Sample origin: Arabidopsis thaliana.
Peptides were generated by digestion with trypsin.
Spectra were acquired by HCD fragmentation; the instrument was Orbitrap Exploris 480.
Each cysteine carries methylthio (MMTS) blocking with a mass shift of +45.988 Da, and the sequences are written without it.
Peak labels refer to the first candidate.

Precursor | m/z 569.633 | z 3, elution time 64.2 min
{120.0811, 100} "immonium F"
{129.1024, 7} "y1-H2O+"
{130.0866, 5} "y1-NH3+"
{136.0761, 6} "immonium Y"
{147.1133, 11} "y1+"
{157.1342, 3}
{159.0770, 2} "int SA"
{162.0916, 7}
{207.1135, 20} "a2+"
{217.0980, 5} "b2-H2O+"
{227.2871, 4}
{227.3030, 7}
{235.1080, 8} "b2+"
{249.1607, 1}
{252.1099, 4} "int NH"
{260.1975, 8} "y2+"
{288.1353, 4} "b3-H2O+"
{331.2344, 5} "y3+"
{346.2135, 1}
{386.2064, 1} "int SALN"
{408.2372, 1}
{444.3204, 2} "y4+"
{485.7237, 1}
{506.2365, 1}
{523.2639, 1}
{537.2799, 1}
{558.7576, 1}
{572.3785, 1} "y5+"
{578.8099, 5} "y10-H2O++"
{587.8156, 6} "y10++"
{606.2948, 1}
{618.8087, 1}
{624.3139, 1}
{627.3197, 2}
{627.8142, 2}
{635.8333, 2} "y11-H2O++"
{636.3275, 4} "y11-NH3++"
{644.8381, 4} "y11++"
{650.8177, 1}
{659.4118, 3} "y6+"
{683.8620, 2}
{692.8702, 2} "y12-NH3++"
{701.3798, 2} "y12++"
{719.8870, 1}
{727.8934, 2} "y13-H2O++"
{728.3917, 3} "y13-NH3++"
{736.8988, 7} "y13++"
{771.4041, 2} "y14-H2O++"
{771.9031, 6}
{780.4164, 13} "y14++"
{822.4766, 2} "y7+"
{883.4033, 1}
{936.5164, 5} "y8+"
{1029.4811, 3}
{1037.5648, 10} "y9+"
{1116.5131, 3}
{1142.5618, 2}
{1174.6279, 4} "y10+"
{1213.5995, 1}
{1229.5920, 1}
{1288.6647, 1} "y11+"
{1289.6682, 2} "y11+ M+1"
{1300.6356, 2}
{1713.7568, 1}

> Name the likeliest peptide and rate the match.
1) FSALNHTNYSQLALK: near certain, 99%

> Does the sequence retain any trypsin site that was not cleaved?
No missed cleavages.

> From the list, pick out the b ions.
b2.

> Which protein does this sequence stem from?
Acetyl-CoA carboxylase 2 (ACC2, F4I1L3), residues 1083 to 1097; the same sequence is also encoded elsewhere (other genes: 4).

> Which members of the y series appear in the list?
y1, y2, y3, y4, y5, y6, y7, y8, y9, y10, y11, y12, y13 and y14.